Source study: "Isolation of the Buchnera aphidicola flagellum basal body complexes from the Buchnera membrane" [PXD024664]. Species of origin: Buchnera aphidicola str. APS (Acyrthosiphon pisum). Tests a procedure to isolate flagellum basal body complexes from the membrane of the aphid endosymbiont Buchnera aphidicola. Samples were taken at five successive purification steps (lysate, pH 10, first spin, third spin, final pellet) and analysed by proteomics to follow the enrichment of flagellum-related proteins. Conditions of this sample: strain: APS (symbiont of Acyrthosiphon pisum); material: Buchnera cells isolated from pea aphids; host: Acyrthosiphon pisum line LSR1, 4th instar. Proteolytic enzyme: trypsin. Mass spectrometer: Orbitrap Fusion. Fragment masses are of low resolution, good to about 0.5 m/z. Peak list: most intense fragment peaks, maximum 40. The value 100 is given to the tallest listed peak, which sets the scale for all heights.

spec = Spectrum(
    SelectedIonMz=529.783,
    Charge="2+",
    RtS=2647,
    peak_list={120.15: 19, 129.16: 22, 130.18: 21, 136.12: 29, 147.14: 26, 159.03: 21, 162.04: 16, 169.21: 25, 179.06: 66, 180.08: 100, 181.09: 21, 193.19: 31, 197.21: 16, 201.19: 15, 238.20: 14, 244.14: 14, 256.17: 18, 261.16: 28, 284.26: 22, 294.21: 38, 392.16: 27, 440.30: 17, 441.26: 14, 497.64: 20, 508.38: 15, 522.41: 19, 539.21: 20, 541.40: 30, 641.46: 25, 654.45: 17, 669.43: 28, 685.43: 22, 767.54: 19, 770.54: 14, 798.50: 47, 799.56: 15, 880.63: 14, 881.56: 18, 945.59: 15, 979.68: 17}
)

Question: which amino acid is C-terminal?
Lysine (K)

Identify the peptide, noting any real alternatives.
1. LM(ox)IYDIFK | near certain

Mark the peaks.
m/z 120.15: imm(F)
m/z 129.16: y1-H2O
m/z 136.12: imm(Y)
m/z 147.14: y1
m/z 261.16: b2
m/z 294.21: y2
m/z 522.41: y4
m/z 685.43: y5
m/z 798.50: y6
m/z 799.56: y6 13C
m/z 945.59: y7

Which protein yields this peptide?
Protein translocase subunit SecA (secA, P57297), residues 674 to 681.